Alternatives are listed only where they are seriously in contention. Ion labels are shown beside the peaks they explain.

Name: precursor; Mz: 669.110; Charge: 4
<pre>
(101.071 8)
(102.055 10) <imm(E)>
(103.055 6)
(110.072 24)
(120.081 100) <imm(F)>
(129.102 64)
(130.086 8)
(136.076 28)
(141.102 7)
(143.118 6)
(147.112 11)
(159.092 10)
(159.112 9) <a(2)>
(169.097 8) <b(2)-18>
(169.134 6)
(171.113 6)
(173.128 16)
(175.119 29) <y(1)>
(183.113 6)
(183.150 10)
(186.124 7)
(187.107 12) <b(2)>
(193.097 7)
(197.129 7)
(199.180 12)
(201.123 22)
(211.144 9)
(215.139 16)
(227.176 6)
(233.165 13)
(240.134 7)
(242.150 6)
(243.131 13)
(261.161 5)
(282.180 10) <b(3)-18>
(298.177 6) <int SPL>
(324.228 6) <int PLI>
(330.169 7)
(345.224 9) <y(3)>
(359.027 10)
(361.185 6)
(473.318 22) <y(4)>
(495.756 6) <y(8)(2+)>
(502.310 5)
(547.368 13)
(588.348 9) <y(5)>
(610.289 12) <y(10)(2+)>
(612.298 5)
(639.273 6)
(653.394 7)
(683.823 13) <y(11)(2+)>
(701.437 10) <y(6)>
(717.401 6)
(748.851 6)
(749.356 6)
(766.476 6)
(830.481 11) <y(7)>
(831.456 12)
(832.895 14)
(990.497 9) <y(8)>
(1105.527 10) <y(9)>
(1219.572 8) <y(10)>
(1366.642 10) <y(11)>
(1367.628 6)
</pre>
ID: VSLELGGKSPLIIFNDC(+57.02)ELDKAVR
Posterior probability: 0.90
Mods: carbamidomethylation on C17
Calculated mass: 2672.4207 Da
Share of listed intensity explained: 41%
Backbone bonds with an ion: 11 of 23
Protein: Mitochondrial 10-formyltetrahydrofolate dehydrogenase (ALDH1L2, Q3SY69)
Location: 691-714
Precursor neutral mass: 2672.411 Da

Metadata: The sample material stems from Homo sapiens. Sample details: material: primary fibroblasts; treatment: interleukin 1-beta; extract: cytoplasmic fraction; method: Q Exactive, data-dependent, label-free. The digesting enzyme was trypsin. Fragmentation by HCD.